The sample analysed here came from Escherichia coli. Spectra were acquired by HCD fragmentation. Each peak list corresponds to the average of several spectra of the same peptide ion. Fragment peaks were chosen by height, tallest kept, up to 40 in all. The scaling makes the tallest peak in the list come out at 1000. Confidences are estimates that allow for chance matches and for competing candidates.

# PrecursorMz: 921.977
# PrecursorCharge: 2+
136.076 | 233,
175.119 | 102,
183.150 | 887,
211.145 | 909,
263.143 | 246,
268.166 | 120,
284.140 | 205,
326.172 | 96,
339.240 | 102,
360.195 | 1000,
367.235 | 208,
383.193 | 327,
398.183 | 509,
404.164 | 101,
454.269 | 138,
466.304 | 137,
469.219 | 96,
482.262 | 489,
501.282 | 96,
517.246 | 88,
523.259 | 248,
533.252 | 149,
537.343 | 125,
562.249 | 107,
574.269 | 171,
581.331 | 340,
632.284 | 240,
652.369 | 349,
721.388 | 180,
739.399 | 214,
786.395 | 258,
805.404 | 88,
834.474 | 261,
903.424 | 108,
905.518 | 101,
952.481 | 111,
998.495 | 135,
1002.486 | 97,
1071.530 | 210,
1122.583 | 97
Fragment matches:
imm(Y): 136.076
internal PL-CO: 183.150
internal PL: 211.145
y(2): 263.143
internal PLG: 268.166
internal PW: 284.140
b(3): 326.172
y(3): 360.195
internal PLGV: 367.235
b(4): 383.193
internal PWN: 398.183
a(5): 454.269
internal PLGVV: 466.304
internal APWN: 469.219
b(5): 482.262
y(4): 523.259
internal PLGVVA: 537.343
b(6): 581.331
b(7): 652.369
b(8)-H2O: 721.388
b(8): 739.399
b(9)-H2O: 834.474
b(10)-H2O: 905.518
Sequence: DPLGVVASIAPWNYPLM (confidence 0.99)
Mods: none | Calculated monoisotopic mass: 1841.9386 Da | Intensity explained: 77% | Protein match: Gamma-aminobutyraldehyde dehydrogenase (patD, P77674) | Position in protein: 137-153 | Species: Escherichia coli | Order not shown by the fragments: D1-L3, I9-N13, L16-M17